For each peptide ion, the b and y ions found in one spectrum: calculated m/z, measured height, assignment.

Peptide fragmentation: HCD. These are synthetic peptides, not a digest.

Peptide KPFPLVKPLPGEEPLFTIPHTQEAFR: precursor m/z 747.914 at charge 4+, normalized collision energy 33
<peaks>
175.119	7 = y1
226.155	7 = b2
373.223	10 = b3
393.224	2 = y3
444.720	8 = y7^2+
454.292	2 = b8^2+
487.261	2 = y12^3+
493.246	27 = y8^2+
510.834	5 = b9^2+
519.612	3 = y13^3+
522.267	2 = y4
549.788	2 = y9^2+
583.360	3 = b5
600.312	1 = y10^2+
650.326	5 = y5
656.999	8 = y17^3+
673.846	4 = y11^2+
682.429	11 = b6
716.914	7 = b13^2+
730.388	3 = y12^2+
751.373	13 = y6
765.440	3 = b14^2+
778.915	10 = y13^2+
810.524	7 = b7
821.982	10 = b15^2+
843.436	3 = y14^2+
872.811	4 = y23^3+
888.432	9 = y7
895.516	5 = b16^2+
936.468	2 = y16^2+
946.040	4 = b17^2+
984.994	15 = y17^2+
985.485	100 = y8
1020.660	10 = b9
1090.063	3 = y19^2+
1098.569	6 = y9
1199.617	8 = y10
1346.685	6 = y11
1432.820	2 = b13
1459.769	2 = y12
1556.822	6 = y13
</peaks>

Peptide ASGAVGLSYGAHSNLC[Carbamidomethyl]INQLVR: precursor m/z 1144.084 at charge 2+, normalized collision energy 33
<peaks>
159.076	10 = b2
175.119	100 = y1
216.098	53 = b3
274.187	12 = y2
287.135	85 = b4
386.203	36 = b5
387.271	24 = y3
443.225	32 = b6
515.330	20 = y4
556.309	17 = b7
629.373	37 = y5
677.356	37 = y11^2+
742.457	31 = y6
866.433	20 = y15^2+
902.488	52 = y7
934.463	21 = b11
951.486	14 = y17^2+
1015.572	24 = y8
1071.522	19 = b12
1129.615	56 = y9
1158.554	12 = b13
1216.647	92 = y10
1353.706	88 = y11
1424.743	27 = y12
1481.764	55 = y13
1644.828	17 = y14
1731.859	33 = y15
</peaks>

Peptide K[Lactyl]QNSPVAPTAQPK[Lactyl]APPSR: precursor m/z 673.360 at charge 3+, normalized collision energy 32
<peaks>
175.119	38 = y1
228.632	5 = y4^2+
329.182	14 = b2
363.693	3 = b6^2+
364.208	2 = y6^2+
412.735	42 = y7^2+
443.225	10 = b3
447.738	2 = b8^2+
456.257	28 = y4
498.261	5 = b9^2+
533.780	4 = b10^2+
597.809	3 = b11^2+
611.333	10 = y11^2+
646.336	6 = b12^2+
726.378	12 = b6
727.410	10 = y6
788.428	1 = y15^2+
797.415	39 = b7
824.462	100 = y7
830.439	6 = b15^2+
894.468	6 = b8
952.521	13 = y8
1066.553	1 = b10
1124.606	12 = y10
1194.611	1 = b11
</peaks>

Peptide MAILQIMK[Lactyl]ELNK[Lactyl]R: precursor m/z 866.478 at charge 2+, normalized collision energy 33
<peaks>
175.119	15 = y1
203.085	58 = b2
316.169	56 = b3
375.235	9 = y2
429.253	11 = b4
466.264	2 = y6^2+
489.278	20 = y3
557.312	12 = b5
602.362	23 = y4
670.396	4 = b6
731.405	31 = y5
931.521	47 = y6
1001.552	2 = b8
1062.561	100 = y7
1130.595	2 = b9
1175.645	81 = y8
1303.704	65 = y9
1416.788	33 = y10
1529.872	4 = y11
</peaks>

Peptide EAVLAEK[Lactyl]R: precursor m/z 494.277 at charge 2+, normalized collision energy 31
<peaks>
175.119	53 = y1
201.087	62 = b2
288.161	5 = y4^2+
300.155	16 = b3
344.703	8 = y5^2+
375.235	26 = y2
407.221	1 = b7^2+
413.239	4 = b4
504.278	39 = y3
575.315	100 = y4
613.319	1 = b6
688.399	66 = y5
787.467	21 = y6
858.504	5 = y7
</peaks>

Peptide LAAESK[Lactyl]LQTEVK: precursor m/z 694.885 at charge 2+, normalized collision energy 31
<peaks>
147.113	77 = y1
185.128	100 = b2
246.181	16 = y2
256.166	16 = b3
359.211	2 = y6^2+
375.224	3 = y3
472.240	7 = b5
476.271	14 = y4
502.785	4 = y8^2+
572.298	13 = b10^2+
602.825	4 = y10^2+
604.330	22 = y5
672.356	10 = b6
717.414	28 = y6
917.530	11 = y7
1004.562	50 = y8
1133.605	19 = y9
1204.642	8 = y10
1275.679	7 = y11
</peaks>

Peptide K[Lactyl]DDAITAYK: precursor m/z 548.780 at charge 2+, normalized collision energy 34
<peaks>
147.113	78 = y1
310.176	71 = y2
316.150	40 = b2
381.213	45 = y3
431.177	49 = b3
482.261	72 = y4
502.214	29 = b4
595.345	21 = y5
615.298	6 = b5
666.382	29 = y6
781.409	74 = y7
787.383	11 = b7
896.436	100 = y8
950.447	13 = b8
</peaks>

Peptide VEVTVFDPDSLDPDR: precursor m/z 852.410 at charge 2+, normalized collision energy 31
<peaks>
175.119	29 = y1
229.118	100 = b2
290.146	1 = y2
328.187	32 = b3
387.199	75 = y3
429.234	27 = b4
457.714	3 = y8^2+
502.226	3 = y4
515.228	1 = y9^2+
528.303	5 = b5
615.310	2 = y5
675.371	2 = b6
702.342	18 = y6
790.398	1 = b7
817.369	1 = y7
914.421	98 = y8
1002.478	6 = b9
1029.448	18 = y9
1089.510	1 = b10
1176.517	44 = y10
1275.585	10 = y11
1376.633	16 = y12
1475.701	1 = y13
</peaks>

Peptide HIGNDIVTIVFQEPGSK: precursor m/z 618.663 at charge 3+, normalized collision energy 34
<peaks>
147.113	62 = y1
251.150	16 = b2
291.166	8 = y3
375.201	13 = b7^2+
388.219	100 = y4
425.725	19 = b8^2+
517.262	9 = y5
537.242	46 = b5
645.320	17 = y6
650.326	50 = b6
749.394	31 = b7
792.389	74 = y7
850.442	29 = b8
891.457	50 = y8
963.526	13 = b9
1004.541	10 = y9
1062.594	11 = b10
1105.589	15 = y10
</peaks>

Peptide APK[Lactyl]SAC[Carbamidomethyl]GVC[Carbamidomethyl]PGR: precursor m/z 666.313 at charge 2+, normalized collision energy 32
<peaks>
169.097	29 = b2
175.119	71 = y1
232.140	3 = y2
329.193	33 = y3
369.213	100 = b3
372.671	2 = b7^2+
456.245	13 = b4
502.220	2 = b9^2+
527.282	12 = b5
588.292	3 = y5
687.313	10 = b6
744.334	4 = b7
</peaks>